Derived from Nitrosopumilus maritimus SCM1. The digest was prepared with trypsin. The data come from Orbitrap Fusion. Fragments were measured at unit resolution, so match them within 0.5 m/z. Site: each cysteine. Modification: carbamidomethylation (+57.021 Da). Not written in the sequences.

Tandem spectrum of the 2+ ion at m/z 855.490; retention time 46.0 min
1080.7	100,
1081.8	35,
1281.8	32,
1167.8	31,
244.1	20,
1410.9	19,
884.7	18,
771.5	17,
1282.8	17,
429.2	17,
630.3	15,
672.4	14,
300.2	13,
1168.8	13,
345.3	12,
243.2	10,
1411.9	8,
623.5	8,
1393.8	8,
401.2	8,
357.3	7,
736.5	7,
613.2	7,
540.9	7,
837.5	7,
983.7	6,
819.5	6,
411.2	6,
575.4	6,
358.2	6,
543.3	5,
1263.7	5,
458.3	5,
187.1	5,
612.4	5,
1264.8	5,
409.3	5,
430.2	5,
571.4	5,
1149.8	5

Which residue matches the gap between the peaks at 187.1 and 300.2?
The separation is 113.1, consistent with leucine or isoleucine (L/I) at residue mass 113.1.

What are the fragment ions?
m/z 244.1: y2 +PK
m/z 345.3: y3 +T
m/z 458.3: y4 +L
m/z 571.4: y5 +L
m/z 672.4: y6 +T
m/z 771.5: y7 +V
m/z 884.7: y8 +I
m/z 983.7: y9 +V
m/z 1080.7: y10 +P
m/z 540.9: y10^2
m/z 1167.8: y11 +S
m/z 1281.8: y12 +N
m/z 1410.9: y13 +E
m/z 187.1: b2 +AD
m/z 300.2: b3 +I
m/z 429.2: b4 +E
m/z 543.3: b5 +N
m/z 630.3: b6 +S
m/z 1149.8: y11-18
m/z 575.4: y11-18^2
m/z 1263.7: y12-18
m/z 1393.8: y13-17
m/z 411.2: b4-18
m/z 612.4: b6-18
m/z 613.2: b6-17
m/z 401.2: a4
m/z 430.2: b4 iso1
m/z 1081.8: y10 iso1
m/z 1168.8: y11 iso1
m/z 1282.8: y12 iso1
m/z 1411.9: y13 iso1

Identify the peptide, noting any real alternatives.
ADIENSPVIVTLLTPK, high

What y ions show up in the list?
y2, y3, y4, y5, y6, y7, y8, y9, y10, y11, y12 and y13.